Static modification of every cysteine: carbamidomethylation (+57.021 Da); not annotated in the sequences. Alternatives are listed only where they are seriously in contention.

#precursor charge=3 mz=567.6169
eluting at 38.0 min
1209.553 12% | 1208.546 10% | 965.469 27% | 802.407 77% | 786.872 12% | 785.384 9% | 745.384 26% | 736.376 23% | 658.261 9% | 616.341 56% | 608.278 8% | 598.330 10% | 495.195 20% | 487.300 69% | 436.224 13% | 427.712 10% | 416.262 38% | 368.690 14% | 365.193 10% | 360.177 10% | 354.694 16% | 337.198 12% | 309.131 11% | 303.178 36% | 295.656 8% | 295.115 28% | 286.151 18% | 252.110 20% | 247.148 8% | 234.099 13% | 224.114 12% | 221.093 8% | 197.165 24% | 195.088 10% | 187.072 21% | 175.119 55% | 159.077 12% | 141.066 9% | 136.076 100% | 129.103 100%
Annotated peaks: 175.119 = y1 +R | 303.178 = y2 +Q | 416.262 = y3 +L | 487.300 = y4 +A | 616.341 = y5 +E | 745.384 = y6 +E | 802.407 = y7 +G | 965.469 = y8 +Y | 1208.546 = y11 +GGE | 786.872 = y15++ | 247.148 = b5++ | 736.376 = b8 +GGE | 368.690 = b8++ | 286.151 = y2-NH3 | 598.330 = y5-H2O | 785.384 = y7-NH3 | 295.656 = b7-NH3++ | 360.177 = b8-NH3++ | 159.077 = internal GE-CO | 187.072 = internal GE | 195.088 = internal GH | 221.093 = internal YG | 252.110 = internal GGH | 309.131 = internal GGHG | 365.193 = internal IGGH | 136.076 = Y immonium | 1209.553 = y11 iso1
Shortlist:
1) KIGGHGGEYGEEALQR (0.99)
Formula: C72H113N23O25
Calculated monoisotopic mass: 1699.8278 Da
Precursor error: +0.6 ppm
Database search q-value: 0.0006
Precursor neutral mass: 1699.829 Da
Peptide ends: one end was not made by the enzyme
Residues whose order the peaks leave open: I2-H5, G6-E8

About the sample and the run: The biological material was derived from Rattus norvegicus. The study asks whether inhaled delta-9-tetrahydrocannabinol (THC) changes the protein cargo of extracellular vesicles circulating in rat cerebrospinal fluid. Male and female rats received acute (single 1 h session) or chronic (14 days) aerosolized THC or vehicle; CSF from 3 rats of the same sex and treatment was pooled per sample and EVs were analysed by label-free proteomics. The sample: strain: Wistar; material: cerebrospinal fluid extracellular vesicles; extract: size-exclusion EV isolation, RIPA lysis, tryptic digest. Cleavage enzyme: trypsin. Mass spectrometer used: Q Exactive HF-X.